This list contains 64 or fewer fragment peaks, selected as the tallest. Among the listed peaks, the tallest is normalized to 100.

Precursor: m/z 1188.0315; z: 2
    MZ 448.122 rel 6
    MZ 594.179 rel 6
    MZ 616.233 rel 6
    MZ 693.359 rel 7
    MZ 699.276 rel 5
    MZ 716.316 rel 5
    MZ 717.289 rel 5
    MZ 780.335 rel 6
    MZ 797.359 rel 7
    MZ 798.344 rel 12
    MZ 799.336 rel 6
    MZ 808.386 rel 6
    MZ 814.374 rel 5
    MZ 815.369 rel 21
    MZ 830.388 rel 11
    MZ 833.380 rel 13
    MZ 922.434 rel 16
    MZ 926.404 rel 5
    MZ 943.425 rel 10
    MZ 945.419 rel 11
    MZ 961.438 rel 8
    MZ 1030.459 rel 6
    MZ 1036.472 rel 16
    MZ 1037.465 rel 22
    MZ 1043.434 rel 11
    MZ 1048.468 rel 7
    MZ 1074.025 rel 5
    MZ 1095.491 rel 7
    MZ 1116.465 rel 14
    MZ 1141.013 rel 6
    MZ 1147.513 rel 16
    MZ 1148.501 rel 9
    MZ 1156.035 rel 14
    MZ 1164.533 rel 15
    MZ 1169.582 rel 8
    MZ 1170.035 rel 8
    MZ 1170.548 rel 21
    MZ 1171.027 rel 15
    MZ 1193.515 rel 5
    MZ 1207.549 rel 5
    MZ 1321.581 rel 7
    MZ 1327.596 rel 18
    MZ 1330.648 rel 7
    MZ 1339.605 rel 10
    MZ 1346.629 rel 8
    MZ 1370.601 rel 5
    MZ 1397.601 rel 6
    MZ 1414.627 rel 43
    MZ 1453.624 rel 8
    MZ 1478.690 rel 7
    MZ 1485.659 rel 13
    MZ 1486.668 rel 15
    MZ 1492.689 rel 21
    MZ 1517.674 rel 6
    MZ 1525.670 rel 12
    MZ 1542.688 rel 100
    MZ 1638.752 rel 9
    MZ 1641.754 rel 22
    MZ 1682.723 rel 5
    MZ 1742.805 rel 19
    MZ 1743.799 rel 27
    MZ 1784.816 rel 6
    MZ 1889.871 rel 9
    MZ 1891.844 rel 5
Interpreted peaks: y(6) 693.359 | y(7) +D 808.386 | y(8) +N 922.434 | y(9) +N 1036.472 | y(10) +Q 1164.533 | y(11) +Y 1327.596 | y(12) +S 1414.627 | y(13) +A 1485.659 | y(14) +G 1542.688 | y(15) +V 1641.754 | y(16) +T 1742.805 | y(17) +F 1889.871 | y(21)^2+ 1095.491 | b(9) 833.380 | b(11) +GA 961.438 | b(12) +S 1048.468 | b(15) +YQN 1453.624 | y(10)-NH3 1147.513 | y(12)-NH3 1397.601 | y(14)-CH4SO 1478.690 | y(14)-NH3 1525.670 | b(7)-NH3 616.233 | b(8)-NH3 717.289 | b(9)-H2O 815.369 | b(11)-H2O 943.425 | b(12)-H2O 1030.459 | b(13)-H2O 1193.515 | b(14)-H2O 1321.581 | parent-CH4SO^2+ 1156.035 | y(13) M+1 1486.668 | y(16) M+1 1743.799
Candidate: NAN(+0.98)GGAFTVGASYQNNDM(+15.99)TIANK
Reliability: 80%
Other candidates: N(+0.98)ANGGAFTVGASYQNNDM(+15.99)TIANK [20%]
The fragments leave the site open.

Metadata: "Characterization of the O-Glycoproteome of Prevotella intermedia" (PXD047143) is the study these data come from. The sample analysed here came from Prevotella intermedia ATCC 25611 = DSM 20706. Sample details: strain: ATCC 25611. Peptides were produced with trypsin as the protease. Acquisition was done on Orbitrap Fusion Lumos.